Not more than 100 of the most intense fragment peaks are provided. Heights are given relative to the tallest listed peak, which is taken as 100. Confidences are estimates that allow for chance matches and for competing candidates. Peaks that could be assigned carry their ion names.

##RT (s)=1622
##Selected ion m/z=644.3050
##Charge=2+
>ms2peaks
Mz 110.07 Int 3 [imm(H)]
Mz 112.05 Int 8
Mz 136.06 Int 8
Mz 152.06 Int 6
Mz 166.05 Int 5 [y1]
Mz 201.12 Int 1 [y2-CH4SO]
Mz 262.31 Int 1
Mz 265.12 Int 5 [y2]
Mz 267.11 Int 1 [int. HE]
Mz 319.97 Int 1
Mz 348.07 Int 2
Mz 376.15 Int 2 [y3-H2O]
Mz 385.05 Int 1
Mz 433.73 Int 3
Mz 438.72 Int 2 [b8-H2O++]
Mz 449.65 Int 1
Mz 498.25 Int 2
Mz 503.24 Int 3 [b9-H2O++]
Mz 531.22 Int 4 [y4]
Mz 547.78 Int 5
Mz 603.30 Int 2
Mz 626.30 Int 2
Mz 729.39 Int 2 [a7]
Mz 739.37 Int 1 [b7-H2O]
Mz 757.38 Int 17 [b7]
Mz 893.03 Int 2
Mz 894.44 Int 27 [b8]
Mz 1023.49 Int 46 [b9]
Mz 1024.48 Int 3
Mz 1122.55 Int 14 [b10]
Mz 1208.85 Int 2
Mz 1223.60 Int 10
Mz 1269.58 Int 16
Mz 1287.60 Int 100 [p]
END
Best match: EADRTAIHEVM[Oxidation]
How sure: high
Modified residues: oxidation on M11 | Molecular formula: C52H86N16O20S | Precursor mass error: +2.3 ppm | Bonds covered: 4 of 10 | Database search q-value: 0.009 | Protein match: DNA replication licensing factor MCM7 (MCM7, P33993) | Protein positions: 452-462 | Precursor neutral mass: 1286.595 Da | Order taken from the database: E1-I7

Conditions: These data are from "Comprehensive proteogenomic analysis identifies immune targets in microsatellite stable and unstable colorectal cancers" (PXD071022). The biological source of the sample is Homo sapiens. Recorded for this sample: material: primary tumor tissue (rectum); clinical group: rectum adenocarcinoma; extract: HLA class I peptides (W6/32 immunoprecipitation). The analysis was done without digesting the sample with a protease. Tandem mass spectra were obtained on Orbitrap Ascend.